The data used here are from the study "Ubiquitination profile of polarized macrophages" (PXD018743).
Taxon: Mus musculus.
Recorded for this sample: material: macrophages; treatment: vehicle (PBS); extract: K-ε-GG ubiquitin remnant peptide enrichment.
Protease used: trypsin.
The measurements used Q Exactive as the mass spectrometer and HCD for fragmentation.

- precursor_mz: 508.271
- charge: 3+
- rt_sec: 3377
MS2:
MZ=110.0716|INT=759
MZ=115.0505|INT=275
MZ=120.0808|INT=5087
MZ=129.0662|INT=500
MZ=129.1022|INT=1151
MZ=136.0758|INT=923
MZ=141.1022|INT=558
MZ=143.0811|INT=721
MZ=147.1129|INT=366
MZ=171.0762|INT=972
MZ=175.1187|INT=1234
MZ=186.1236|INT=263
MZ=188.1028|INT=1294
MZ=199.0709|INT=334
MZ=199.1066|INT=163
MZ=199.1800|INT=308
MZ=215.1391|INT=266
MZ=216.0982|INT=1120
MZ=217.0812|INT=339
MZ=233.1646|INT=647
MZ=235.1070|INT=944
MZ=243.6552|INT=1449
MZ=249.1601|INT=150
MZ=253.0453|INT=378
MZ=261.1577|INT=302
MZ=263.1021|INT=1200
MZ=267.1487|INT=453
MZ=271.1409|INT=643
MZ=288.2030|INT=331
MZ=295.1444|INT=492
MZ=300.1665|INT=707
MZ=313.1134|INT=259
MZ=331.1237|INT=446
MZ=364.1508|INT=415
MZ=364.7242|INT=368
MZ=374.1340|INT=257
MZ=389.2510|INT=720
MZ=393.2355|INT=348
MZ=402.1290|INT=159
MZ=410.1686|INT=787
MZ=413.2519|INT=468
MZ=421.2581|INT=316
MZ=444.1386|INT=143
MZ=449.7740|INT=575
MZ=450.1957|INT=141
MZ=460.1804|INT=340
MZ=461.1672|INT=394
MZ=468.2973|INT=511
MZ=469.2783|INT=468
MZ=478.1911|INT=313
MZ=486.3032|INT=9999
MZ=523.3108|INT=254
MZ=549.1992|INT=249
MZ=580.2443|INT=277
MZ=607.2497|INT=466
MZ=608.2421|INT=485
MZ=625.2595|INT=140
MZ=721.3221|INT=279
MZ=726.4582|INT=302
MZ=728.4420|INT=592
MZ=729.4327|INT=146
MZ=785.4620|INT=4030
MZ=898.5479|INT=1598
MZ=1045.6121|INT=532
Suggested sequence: NTDFFIGK(+114.04)PTLR
Confidence: 0.99
PTMs: a diglycine remnant of ubiquitin on K8; Matched intensity: 80%; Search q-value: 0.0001; From protein: Alpha-1,6-mannosylglycoprotein 6-beta-N-acetylglucosaminyltransferase A (Mgat5, Q8R4G6); Location: 546-557; Organism: Mus musculus; Measured neutral mass: 1521.791 Da; Residues whose order the peaks leave open: N1-T2
Annotation: 120.0808: imm F, 175.1187: y1, 186.1236: y3-H2O^2, 188.1028: a2, 199.0709: b2-NH3, 199.1066: int. PT, 215.1391: int. TL, 216.0982: b2, 217.0812: int. TD, 233.1646: int. FI-CO, 235.1070: int. DF-CO, 243.6552: y4^2, 261.1577: int. FI, 263.1021: int. DF, 267.1487: int. FF-CO, 288.2030: y2, 295.1444: int. FF, 300.1665: int. GK(+114.04), 313.1134: b3-H2O, 331.1237: b3, 364.1508: int. TDF, 364.7242: y5^2, 389.2510: y3, 393.2355: y6^2, 410.1686: int. DFF, 413.2519: int. IGK(+114.04), 449.7740: y7^2, 450.1957: a4, 460.1804: b4-H2O, 461.1672: b4-NH3, 468.2973: y4-H2O, 469.2783: y4-NH3, 478.1911: b4, 486.3032: y4, 523.3108: y8^2, 607.2497: b5-H2O, 625.2595: b5, 721.3221: b6-NH3, 728.4420: y5, 785.4620: y6, 898.5479: y7, 1045.6121: y8